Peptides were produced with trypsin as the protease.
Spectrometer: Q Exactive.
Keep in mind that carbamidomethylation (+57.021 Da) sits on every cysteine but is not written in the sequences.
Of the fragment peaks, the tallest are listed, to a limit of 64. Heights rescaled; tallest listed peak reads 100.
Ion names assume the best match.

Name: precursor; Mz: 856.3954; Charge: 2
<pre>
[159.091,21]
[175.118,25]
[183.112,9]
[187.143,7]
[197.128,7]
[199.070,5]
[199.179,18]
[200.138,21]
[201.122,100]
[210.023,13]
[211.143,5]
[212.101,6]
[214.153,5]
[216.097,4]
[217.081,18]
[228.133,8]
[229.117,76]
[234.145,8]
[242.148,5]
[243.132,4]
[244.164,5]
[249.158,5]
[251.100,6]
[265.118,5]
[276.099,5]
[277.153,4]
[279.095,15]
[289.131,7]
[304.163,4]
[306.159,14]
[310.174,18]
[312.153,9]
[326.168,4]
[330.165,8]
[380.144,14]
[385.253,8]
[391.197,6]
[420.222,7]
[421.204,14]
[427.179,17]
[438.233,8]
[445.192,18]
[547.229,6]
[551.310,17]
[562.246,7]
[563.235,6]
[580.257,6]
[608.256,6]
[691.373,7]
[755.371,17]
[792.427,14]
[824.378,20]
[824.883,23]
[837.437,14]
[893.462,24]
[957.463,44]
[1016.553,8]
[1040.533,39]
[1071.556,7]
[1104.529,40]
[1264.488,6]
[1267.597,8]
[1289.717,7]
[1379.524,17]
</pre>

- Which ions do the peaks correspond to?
  310.174: y2 +YK, 438.233: y3 +Q, 551.310: y4 +L, 755.371: y6 +GM[Oxidation], 957.463: y8 +TT, 1104.529: y9 +F, 1267.597: y10 +Y, 243.132: b2 +EL, 330.165: b3 +S, 445.192: b4 +D, 608.256: b5 +Y, 420.222: y3-H2O, 421.204: y3-NH3, 691.373: y6-CH4SO, 893.462: y8-CH4SO, 1040.533: y9-CH4SO, 312.153: b3-H2O, 427.179: b4-H2O, 580.257: a5

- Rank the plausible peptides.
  {"ELSDYFTTGM[Oxidation]LQYK": "very strong"}

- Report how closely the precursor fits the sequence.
  m/z calculated: 856.3978. Resulting error: -2.8 ppm.